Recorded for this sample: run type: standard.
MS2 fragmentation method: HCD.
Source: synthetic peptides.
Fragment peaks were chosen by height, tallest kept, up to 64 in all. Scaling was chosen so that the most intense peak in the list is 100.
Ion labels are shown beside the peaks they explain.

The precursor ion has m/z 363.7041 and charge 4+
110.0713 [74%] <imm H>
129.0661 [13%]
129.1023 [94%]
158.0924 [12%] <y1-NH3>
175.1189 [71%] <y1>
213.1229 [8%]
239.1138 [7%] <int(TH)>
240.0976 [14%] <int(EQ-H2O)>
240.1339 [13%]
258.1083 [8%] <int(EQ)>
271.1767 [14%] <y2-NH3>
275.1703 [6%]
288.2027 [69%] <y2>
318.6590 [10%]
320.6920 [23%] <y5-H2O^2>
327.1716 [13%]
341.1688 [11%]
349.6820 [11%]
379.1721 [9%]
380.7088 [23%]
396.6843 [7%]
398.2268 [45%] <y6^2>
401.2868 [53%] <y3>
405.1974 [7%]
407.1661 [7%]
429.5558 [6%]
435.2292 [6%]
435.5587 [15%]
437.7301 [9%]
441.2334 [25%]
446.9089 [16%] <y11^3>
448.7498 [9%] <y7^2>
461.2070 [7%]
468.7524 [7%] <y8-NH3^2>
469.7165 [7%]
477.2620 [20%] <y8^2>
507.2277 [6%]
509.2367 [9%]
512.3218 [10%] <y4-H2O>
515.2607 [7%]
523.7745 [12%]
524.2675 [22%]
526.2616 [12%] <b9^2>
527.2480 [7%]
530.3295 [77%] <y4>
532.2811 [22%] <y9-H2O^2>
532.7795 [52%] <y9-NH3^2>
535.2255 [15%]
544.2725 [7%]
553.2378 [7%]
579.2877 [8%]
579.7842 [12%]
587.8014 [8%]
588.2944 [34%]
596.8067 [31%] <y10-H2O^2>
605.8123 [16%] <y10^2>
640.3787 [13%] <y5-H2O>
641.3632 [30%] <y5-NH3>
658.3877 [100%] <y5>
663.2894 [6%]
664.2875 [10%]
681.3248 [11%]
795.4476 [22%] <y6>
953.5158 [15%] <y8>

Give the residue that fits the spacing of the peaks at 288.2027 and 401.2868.
The observed gap, 113.0841, agrees with the residue mass of leucine or isoleucine (L/I), 113.0841.

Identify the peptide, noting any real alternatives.
IKEQGTHQELLR
Match probability: 99%
Alternatives: nothing close